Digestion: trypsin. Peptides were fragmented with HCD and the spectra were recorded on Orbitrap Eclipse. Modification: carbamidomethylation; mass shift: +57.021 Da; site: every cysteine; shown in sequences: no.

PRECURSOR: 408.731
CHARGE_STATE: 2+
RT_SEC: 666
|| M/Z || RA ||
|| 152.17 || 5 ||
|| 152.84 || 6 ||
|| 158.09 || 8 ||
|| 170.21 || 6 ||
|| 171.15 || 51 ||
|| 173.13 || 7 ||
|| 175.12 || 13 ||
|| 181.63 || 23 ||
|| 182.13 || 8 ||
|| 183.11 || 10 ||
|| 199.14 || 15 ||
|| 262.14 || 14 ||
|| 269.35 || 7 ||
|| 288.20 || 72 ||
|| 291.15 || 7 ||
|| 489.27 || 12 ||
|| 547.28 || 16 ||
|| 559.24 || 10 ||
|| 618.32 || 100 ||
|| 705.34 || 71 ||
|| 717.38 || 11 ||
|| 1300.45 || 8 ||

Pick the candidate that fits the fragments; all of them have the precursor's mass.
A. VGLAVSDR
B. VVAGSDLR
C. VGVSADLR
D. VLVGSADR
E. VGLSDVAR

VVAGSDLR (B).

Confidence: 0.99
Identified fragments: 175.12 -> y1, 288.20 -> y2, 547.28 -> y5, 618.32 -> y6, 717.38 -> y7, 199.14 -> b2, 158.09 -> y1-NH3, 171.15 -> a2